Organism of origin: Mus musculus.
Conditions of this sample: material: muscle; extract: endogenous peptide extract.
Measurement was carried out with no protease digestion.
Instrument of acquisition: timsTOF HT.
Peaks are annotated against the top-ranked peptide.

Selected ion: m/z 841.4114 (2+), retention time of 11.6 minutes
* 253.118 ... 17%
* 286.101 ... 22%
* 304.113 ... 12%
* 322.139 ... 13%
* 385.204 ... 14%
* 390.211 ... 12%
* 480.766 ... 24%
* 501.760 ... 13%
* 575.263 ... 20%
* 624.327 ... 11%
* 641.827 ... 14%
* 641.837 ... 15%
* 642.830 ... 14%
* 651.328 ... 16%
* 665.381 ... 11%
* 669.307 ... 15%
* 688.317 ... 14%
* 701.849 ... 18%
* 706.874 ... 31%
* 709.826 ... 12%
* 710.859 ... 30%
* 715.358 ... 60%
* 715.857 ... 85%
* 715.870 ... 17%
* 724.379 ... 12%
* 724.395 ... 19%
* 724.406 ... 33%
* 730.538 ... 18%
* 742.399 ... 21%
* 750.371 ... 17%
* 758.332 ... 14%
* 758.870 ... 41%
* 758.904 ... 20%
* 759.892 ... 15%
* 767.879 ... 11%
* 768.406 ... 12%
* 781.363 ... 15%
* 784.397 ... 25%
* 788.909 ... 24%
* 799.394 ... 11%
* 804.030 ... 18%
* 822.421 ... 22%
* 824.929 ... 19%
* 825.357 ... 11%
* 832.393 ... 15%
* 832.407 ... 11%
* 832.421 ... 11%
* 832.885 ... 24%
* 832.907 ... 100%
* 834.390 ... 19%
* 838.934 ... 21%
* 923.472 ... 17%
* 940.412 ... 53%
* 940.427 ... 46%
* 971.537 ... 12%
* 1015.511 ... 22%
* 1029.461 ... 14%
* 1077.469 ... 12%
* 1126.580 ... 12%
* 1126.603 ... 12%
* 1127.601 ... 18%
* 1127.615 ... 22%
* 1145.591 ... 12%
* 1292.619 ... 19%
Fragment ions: 253.118: y2 +SF, 669.307: y6, 940.427: y9 +PSS, 1077.469: y10 +H, 1292.619: y12 +SK, 710.859: y13++ +K, 784.397: y14++ +F, 390.211: b3 +NFK, 742.399: b6 +SKH, 1126.603: b10, 715.358: b13++ +SSE, 758.870: b14++ +S, 825.357: y8-H2O, 701.849: y13-H2O++, 724.395: b6-H2O, 822.421: b7-NH3, 641.827: b12-H2O++, 750.371: b14-NH3++, 832.407: p-H2O++, 832.907: p-NH3++, 286.101: SSE-H2O internal, 304.113: SSE internal, 715.857: b13++ M+1
Top candidate: NFKSKHPSSISSESF
ID confidence: high
Other candidates: none in contention
Modifications: none
Formula: C74H112N20O25
Theoretical neutral mass: 1680.8107 Da
Mass error: -1.5 ppm
Matched intensity: 47%
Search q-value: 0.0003
Protein match: Seminal vesicle secretory protein 5 (Svs5, P30933)